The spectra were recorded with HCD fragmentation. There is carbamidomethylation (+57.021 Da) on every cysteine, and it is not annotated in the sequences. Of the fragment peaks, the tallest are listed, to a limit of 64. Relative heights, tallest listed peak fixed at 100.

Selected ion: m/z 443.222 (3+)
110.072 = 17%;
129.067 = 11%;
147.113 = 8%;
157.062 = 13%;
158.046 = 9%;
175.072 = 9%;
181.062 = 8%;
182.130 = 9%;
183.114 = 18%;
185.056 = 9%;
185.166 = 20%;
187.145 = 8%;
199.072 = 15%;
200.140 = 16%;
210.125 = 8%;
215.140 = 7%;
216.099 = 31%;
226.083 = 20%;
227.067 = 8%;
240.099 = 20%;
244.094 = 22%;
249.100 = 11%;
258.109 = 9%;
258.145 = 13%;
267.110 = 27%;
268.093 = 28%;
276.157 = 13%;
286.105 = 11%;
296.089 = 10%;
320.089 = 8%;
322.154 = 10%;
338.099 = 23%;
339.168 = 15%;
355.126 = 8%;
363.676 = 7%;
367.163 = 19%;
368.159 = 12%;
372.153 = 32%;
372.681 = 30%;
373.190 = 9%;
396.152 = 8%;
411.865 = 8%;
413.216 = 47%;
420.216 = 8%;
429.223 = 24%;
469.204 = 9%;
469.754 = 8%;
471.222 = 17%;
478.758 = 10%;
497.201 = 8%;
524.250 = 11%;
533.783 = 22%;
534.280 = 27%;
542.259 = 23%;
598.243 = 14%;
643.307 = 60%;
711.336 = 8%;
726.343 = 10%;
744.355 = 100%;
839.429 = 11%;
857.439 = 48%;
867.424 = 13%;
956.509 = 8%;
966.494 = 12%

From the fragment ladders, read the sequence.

The precursor ion (m/z 443.222, charge 3+) has a neutral mass of 1326.644 Da.

y series read C-terminus first; origin at water plus a proton (19.018):
y1 147.113: +128.095 = K
y2 276.157: +129.044 = E
y3 413.216: +137.059 = H
y4 542.259: +129.043 = E
y5 643.307: +101.048 = T
y6 744.355: +101.048 = T
y7 857.439: +113.084 = L/I
y8 956.509: +99.070 = V
Final y -> MH+: 371.14 = unidentified residues

The b series goes from the N-terminus, and its starting value is a proton (1.007):
b2 244.094: +243.087 = a gap that could be D + Q, or E + N, or G + W
b3 372.153: +128.059 = Q
b4 471.222: +99.069 = V

The steps fix [243.087 Da]QVLTTEHEK, where a mass stands for residues that they leave open. I and L are not distinguished.

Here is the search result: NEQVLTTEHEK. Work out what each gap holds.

243.087: NE, 243.086 by calculation
The whole peptide comes to 1326.642 Da, against 1326.644 measured.

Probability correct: 99%
Identified fragments: [(110.072, "immonium H"), (147.113, "y1"), (187.145, "internal LT-CO"), (215.140, "internal LT"), (216.099, "a2"), (226.083, "b2-H2O"), (227.067, "b2-NH3"), (240.099, "internal EQ-H2O"), (244.094, "b2"), (249.100, "internal EH-H2O"), (258.109, "internal EQ"), (258.145, "y2-H2O"), (267.110, "internal EH"), (276.157, "y2"), (322.154, "y5²⁺"), (355.126, "b3-NH3"), (363.676, "y6-H2O²⁺"), (368.159, "internal TEH"), (372.153, "b3"), (372.681, "y6²⁺"), (396.152, "internal EHE"), (413.216, "y3"), (420.216, "y7-H2O²⁺"), (429.223, "y7²⁺"), (469.204, "internal TTEH"), (469.754, "y8-H2O²⁺"), (471.222, "b4"), (478.758, "y8²⁺"), (497.201, "internal TEHE"), (524.250, "y4-H2O"), (533.783, "y9-H2O²⁺"), (534.280, "y9-H2O²⁺ M+1"), (542.259, "y4"), (643.307, "y5"), (726.343, "y6-H2O"), (744.355, "y6"), (839.429, "y7-H2O"), (857.439, "y7"), (956.509, "y8")]